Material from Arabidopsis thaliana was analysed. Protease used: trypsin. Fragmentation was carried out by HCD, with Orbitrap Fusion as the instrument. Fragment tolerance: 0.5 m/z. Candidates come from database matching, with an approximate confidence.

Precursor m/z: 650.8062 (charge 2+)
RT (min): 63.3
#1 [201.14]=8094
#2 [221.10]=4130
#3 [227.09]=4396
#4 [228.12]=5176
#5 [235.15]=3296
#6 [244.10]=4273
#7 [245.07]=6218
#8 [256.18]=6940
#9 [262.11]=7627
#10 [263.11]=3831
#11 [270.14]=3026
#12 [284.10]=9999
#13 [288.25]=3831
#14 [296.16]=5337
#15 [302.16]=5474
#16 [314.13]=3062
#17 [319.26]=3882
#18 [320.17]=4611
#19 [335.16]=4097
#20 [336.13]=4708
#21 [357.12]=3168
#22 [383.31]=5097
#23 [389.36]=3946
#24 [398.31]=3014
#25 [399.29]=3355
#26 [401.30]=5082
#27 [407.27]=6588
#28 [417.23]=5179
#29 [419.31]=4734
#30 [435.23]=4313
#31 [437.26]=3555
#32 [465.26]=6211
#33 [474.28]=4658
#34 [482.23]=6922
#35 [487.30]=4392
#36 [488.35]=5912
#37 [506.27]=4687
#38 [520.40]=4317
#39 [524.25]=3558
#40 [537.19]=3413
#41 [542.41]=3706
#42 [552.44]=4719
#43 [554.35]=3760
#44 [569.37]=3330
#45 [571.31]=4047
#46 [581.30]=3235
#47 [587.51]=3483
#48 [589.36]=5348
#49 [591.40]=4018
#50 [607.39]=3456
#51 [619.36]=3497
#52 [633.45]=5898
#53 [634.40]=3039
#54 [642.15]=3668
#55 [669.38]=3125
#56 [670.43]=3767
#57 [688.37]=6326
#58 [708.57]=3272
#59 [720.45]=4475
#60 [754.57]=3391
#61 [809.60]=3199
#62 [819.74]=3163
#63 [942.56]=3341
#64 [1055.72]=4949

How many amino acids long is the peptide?
Length: 12 residues.

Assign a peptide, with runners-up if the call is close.
1. ISISFGDVYGNE (high)

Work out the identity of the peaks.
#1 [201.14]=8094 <b2>
#2 [221.10]=4130 <?>
#3 [227.09]=4396 <?>
#4 [228.12]=5176 <?>
#5 [235.15]=3296 <?>
#6 [244.10]=4273 <?>
#7 [245.07]=6218 <?>
#8 [256.18]=6940 <?>
#9 [262.11]=7627 <y2>
#10 [263.11]=3831 <?>
#11 [270.14]=3026 <?>
#12 [284.10]=9999 <?>
#13 [288.25]=3831 <?>
#14 [296.16]=5337 <?>
#15 [302.16]=5474 <?>
#16 [314.13]=3062 <b3>
#17 [319.26]=3882 <y3>
#18 [320.17]=4611 <?>
#19 [335.16]=4097 <?>
#20 [336.13]=4708 <?>
#21 [357.12]=3168 <?>
#22 [383.31]=5097 <?>
#23 [389.36]=3946 <?>
#24 [398.31]=3014 <?>
#25 [399.29]=3355 <?>
#26 [401.30]=5082 <b4>
#27 [407.27]=6588 <?>
#28 [417.23]=5179 <?>
#29 [419.31]=4734 <?>
#30 [435.23]=4313 <?>
#31 [437.26]=3555 <?>
#32 [465.26]=6211 <?>
#33 [474.28]=4658 <?>
#34 [482.23]=6922 <y4>
#35 [487.30]=4392 <?>
#36 [488.35]=5912 <?>
#37 [506.27]=4687 <?>
#38 [520.40]=4317 <?>
#39 [524.25]=3558 <?>
#40 [537.19]=3413 <?>
#41 [542.41]=3706 <?>
#42 [552.44]=4719 <?>
#43 [554.35]=3760 <?>
#44 [569.37]=3330 <?>
#45 [571.31]=4047 <?>
#46 [581.30]=3235 <y5>
#47 [587.51]=3483 <?>
#48 [589.36]=5348 <?>
#49 [591.40]=4018 <?>
#50 [607.39]=3456 <?>
#51 [619.36]=3497 <?>
#52 [633.45]=5898 <?>
#53 [634.40]=3039 <?>
#54 [642.15]=3668 <p-H2O²⁺>
#55 [669.38]=3125 <?>
#56 [670.43]=3767 <?>
#57 [688.37]=6326 <?>
#58 [708.57]=3272 <?>
#59 [720.45]=4475 <b7>
#60 [754.57]=3391 <?>
#61 [809.60]=3199 <?>
#62 [819.74]=3163 <?>
#63 [942.56]=3341 <?>
#64 [1055.72]=4949 <?>

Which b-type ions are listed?
b2, b3, b4 and b7.

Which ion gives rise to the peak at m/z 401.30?
You are looking at b4 at m/z 401.30, which corresponds to the first 4 residues (ISIS), charge 1+.

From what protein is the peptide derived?
Embryo-specific protein ATS3A (ATS3A, Q681K2), residues 68 to 79 (other genes whose proteins hold it: 3).